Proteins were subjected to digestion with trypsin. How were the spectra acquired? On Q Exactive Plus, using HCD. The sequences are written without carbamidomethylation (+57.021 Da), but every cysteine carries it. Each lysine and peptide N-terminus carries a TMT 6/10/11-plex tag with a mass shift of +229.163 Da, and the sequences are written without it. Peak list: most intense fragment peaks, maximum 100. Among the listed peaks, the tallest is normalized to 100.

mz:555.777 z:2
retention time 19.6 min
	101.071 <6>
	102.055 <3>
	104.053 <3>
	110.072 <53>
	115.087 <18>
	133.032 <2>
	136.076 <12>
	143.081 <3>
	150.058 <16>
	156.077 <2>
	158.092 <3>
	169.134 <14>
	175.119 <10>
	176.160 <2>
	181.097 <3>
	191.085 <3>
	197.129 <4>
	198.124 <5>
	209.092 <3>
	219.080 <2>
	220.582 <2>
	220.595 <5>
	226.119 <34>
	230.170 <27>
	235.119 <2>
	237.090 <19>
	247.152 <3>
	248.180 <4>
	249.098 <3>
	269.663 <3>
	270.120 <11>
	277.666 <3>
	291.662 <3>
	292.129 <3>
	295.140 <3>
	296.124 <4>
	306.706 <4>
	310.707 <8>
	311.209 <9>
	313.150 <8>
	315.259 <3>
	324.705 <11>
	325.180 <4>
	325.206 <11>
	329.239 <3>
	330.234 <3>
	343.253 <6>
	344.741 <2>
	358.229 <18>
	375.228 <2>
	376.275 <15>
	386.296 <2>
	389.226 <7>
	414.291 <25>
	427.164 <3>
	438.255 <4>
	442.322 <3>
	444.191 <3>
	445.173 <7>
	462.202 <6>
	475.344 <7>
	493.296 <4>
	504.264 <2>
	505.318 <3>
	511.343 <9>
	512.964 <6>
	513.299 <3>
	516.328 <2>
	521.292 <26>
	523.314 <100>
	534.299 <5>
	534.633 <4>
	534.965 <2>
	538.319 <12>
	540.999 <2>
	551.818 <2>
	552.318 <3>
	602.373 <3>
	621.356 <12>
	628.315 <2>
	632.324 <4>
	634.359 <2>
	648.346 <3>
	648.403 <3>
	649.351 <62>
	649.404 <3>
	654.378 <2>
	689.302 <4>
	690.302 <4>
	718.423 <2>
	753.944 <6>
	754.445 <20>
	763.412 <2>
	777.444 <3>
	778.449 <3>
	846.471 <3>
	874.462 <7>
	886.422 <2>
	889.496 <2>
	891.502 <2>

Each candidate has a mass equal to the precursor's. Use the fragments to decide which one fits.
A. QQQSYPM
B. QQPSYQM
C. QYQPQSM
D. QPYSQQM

The answer is C, QYQPQSM. A count of matched b and y ions gives 2 for A, 2 for B, 7 for C and 2 for D.

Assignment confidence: 0.95
Peak identities: y1 at 150.058, y2 at 237.090, y4 at 462.202, b1 at 358.229, b2 at 521.292, b3 at 649.351, b5 at 874.462, y2-H2O at 219.080, y4-H2O at 444.191, y4-NH3 at 445.173, b2-NH3 at 504.264, b3-NH3 at 632.324, a1 at 330.234, a2 at 493.296, a3 at 621.356, a5 at 846.471, internal PQS-H2O at 295.140, internal PQS at 313.150, immonium Q at 101.071, immonium M at 104.053, immonium Y at 136.076, intact tag at 230.170